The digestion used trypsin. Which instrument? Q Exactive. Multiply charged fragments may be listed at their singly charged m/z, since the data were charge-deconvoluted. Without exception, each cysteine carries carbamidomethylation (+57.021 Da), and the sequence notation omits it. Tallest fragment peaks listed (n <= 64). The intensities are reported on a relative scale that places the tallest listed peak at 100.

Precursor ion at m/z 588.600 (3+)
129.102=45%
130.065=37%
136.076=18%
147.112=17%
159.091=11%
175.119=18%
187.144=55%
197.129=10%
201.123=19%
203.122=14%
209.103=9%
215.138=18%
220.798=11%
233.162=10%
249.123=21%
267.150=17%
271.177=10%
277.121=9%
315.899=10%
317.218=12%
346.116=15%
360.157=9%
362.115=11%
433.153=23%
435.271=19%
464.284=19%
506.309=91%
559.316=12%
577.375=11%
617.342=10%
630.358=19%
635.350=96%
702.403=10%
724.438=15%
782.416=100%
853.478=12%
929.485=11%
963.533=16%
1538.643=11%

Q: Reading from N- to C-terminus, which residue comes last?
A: It is arginine (R).

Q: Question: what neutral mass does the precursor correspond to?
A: 1762.778 Da, found by subtracting 1.00728 from the m/z and multiplying the difference by 3.

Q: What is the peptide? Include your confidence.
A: CNASWSEFFEAFIR
Reliability: confident
Competing matches: -

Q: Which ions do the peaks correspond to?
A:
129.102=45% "?"
130.065=37% "?"
136.076=18% "?"
147.112=17% "?"
159.091=11% "immonium W"
175.119=18% "y(1)+"
187.144=55% "?"
197.129=10% "?"
201.123=19% "?"
203.122=14% "?"
209.103=9% "?"
215.138=18% "?"
220.798=11% "?"
233.162=10% "?"
249.123=21% "?"
267.150=17% "?"
271.177=10% "y(2)-NH3+"
277.121=9% "?"
315.899=10% "?"
317.218=12% "?"
346.116=15% "b(3)+"
360.157=9% "?"
362.115=11% "?"
433.153=23% "b(4)+"
435.271=19% "y(3)+"
464.284=19% "?"
506.309=91% "y(4)+"
559.316=12% "?"
577.375=11% "?"
617.342=10% "y(5)-H2O+"
630.358=19% "?"
635.350=96% "y(5)+"
702.403=10% "?"
724.438=15% "?"
782.416=100% "y(6)+"
853.478=12% "?"
929.485=11% "y(7)+"
963.533=16% "?"
1538.643=11% "?"

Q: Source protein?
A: Sulfotransferase domain-containing protein (NEMVEDRAFT_v1g106239, A7S681), residues 136 to 149.